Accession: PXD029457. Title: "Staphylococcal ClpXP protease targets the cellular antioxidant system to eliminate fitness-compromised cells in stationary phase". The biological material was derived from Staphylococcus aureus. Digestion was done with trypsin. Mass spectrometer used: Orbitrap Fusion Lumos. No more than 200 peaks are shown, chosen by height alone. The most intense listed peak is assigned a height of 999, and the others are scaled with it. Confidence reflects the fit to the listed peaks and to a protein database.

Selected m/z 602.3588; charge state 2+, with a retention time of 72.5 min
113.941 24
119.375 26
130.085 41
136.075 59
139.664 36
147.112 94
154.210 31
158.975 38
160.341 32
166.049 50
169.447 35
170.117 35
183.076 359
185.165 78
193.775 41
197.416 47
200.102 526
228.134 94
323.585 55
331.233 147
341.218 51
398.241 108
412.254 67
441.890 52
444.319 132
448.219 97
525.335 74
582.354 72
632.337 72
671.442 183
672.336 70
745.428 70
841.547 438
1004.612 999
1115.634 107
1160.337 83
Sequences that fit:
1. AQYGINIIAIK | 0.99
Mods: none
Calculated monoisotopic mass: 1202.7023 Da
Precursor error: +0.6 ppm
Cleavages seen: 6 of 10
Measured neutral mass: 1202.703 Da
Order not fixed by the main ion series: A1-Q2, G4-I5, N6-I7, A9-I10
Identified fragments: y1-NH3 (130.085), Imm-Y (136.075), y1 (147.112), b2-NH3 (183.076), b2 (200.102), internal IN (228.134), y3 (331.233), internal INI (341.218), internal GINI (398.241), internal NIIA (412.254), y4 (444.319), internal YGIN (448.219), y6 (671.442), y8 (841.547), y9 (1004.612), y10-NH3 (1115.634)